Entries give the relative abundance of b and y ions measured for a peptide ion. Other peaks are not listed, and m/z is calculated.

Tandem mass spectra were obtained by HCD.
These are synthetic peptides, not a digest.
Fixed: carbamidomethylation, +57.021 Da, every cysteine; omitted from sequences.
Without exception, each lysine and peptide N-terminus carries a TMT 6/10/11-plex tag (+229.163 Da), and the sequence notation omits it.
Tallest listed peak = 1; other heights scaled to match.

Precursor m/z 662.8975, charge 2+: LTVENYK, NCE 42
Mz:343.254; abundance:1.00; ion:b1
Mz:376.276; abundance:0.65; ion:y1
Mz:444.302; abundance:0.86; ion:b2
Mz:539.339; abundance:0.36; ion:y2
Mz:543.370; abundance:0.31; ion:b3
Mz:653.382; abundance:0.31; ion:y3
Mz:672.413; abundance:0.37; ion:b4
Mz:782.425; abundance:0.24; ion:y4
Mz:786.456; abundance:0.25; ion:b5
Mz:881.493; abundance:0.09; ion:y5
Mz:949.519; abundance:0.06; ion:b6
Mz:982.541; abundance:0.18; ion:y6

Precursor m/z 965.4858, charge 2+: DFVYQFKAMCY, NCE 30
Mz:182.081; abundance:0.06; ion:y1
Mz:342.112; abundance:0.16; ion:y2
Mz:345.197; abundance:0.91; ion:b1
Mz:492.266; abundance:0.75; ion:b2
Mz:591.334; abundance:0.85; ion:b3
Mz:693.895; abundance:1.00; ion:b7²⁺
Mz:729.413; abundance:0.89; ion:b8²⁺
Mz:754.397; abundance:0.41; ion:b4
Mz:794.934; abundance:0.92; ion:b9²⁺
Mz:874.949; abundance:0.71; ion:b10²⁺
Mz:882.456; abundance:0.41; ion:b5
Mz:901.447; abundance:0.38; ion:y5
Mz:1029.524; abundance:0.23; ion:b6
Mz:1048.516; abundance:0.38; ion:y6
Mz:1176.574; abundance:0.24; ion:y7
Mz:1339.638; abundance:0.26; ion:y8
Mz:1438.706; abundance:0.07; ion:y9

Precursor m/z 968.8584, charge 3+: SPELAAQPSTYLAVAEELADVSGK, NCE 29
Mz:376.276; abundance:0.29; ion:y1
Mz:433.297; abundance:0.64; ion:y2
Mz:520.329; abundance:0.71; ion:y3
Mz:619.398; abundance:0.21; ion:y4
Mz:656.382; abundance:0.07; ion:b4
Mz:727.419; abundance:0.14; ion:b5
Mz:734.425; abundance:0.43; ion:y5
Mz:798.456; abundance:0.21; ion:b6
Mz:805.462; abundance:0.36; ion:y6
Mz:918.546; abundance:0.14; ion:y7
Mz:926.514; abundance:1.00; ion:b7
Mz:1047.588; abundance:0.14; ion:y8
Mz:1176.631; abundance:0.14; ion:y9
Mz:1211.647; abundance:0.07; ion:b10
Mz:1247.668; abundance:0.14; ion:y10
Mz:1374.710; abundance:0.14; ion:b11
Mz:1657.900; abundance:0.07; ion:b14

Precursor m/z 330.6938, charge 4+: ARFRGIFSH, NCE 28
Mz:156.077; abundance:1.00; ion:y1
Mz:195.592; abundance:0.04; ion:y3²⁺
Mz:229.158; abundance:0.15; ion:b2²⁺
Mz:243.109; abundance:0.30; ion:y2
Mz:254.164; abundance:0.13; ion:b4³⁺
Mz:273.171; abundance:0.12; ion:b5³⁺
Mz:301.207; abundance:0.07; ion:b1
Mz:302.692; abundance:0.03; ion:b3²⁺
Mz:310.866; abundance:0.09; ion:b6³⁺
Mz:359.889; abundance:0.32; ion:b7³⁺
Mz:380.743; abundance:0.02; ion:b4²⁺
Mz:388.900; abundance:0.54; ion:b8³⁺
Mz:390.177; abundance:0.28; ion:y3
Mz:409.253; abundance:0.45; ion:b5²⁺
Mz:432.230; abundance:0.07; ion:y7²⁺
Mz:465.795; abundance:0.14; ion:b6²⁺
Mz:539.330; abundance:0.20; ion:b7²⁺
Mz:604.377; abundance:0.02; ion:b3

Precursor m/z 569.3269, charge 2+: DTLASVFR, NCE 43
Mz:175.119; abundance:1.00; ion:y1
Mz:322.187; abundance:0.15; ion:y2
Mz:345.197; abundance:0.45; ion:b1
Mz:421.256; abundance:0.06; ion:y3
Mz:446.245; abundance:0.41; ion:b2
Mz:508.288; abundance:0.08; ion:y4
Mz:559.329; abundance:0.51; ion:b3
Mz:579.325; abundance:0.12; ion:y5
Mz:630.366; abundance:0.60; ion:b4
Mz:692.409; abundance:0.09; ion:y6
Mz:717.398; abundance:0.64; ion:b5
Mz:793.457; abundance:0.37; ion:y7
Mz:816.466; abundance:0.08; ion:b6